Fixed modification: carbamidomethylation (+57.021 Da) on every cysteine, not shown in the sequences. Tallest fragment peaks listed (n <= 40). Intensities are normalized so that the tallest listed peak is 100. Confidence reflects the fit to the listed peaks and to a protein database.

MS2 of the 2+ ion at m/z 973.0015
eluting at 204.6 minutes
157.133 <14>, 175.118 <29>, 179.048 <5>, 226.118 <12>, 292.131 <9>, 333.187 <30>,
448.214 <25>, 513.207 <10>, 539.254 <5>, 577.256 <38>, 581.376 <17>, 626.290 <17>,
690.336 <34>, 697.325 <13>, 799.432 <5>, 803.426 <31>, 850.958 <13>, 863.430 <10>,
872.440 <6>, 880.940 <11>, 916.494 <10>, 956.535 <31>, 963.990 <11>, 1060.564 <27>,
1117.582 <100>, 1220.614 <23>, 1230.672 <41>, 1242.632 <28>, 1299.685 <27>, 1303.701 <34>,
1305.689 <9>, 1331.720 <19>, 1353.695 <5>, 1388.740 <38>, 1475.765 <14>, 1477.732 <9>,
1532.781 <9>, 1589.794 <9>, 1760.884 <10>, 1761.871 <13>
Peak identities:
175.118 → y1
333.187 → y3
448.214 → y4
577.256 → y5
690.336 → y6
803.426 → y7
916.494 → y8
1060.564 → y10
1117.582 → y11
1230.672 → y12
1331.720 → y13
1388.740 → y14
1475.765 → y15
1532.781 → y16
1589.794 → y17
1760.884 → y20
880.940 → y20(2+)
872.440 → y20-NH3(2+)
539.254 → b8-H2O
697.325 → b10-H2O
157.133 → a2
963.990 → prec-H2O(2+)
Proposed sequence: AIGGGGGSGTLGSGLLLEDSAR (very high)
Mods: none
Calculated monoisotopic mass: 1943.9912 Da
Error: -1.4 ppm
Intensity explained: 65%
Protein: Forkhead box protein O3 (FOXO3, O43524)
Organism: Homo sapiens
Residues whose order the peaks leave open: A1-I2, S13-G14, S20-A21

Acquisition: In terms of species, the sample is from Homo sapiens. Sample conditions: strain: K562; treatment: none (nuclear proteome); extract: nuclear extract, FASP digest; method: label-free, SAX fractionation; fraction: SAX pH 11. Precursor fragmentation: HCD.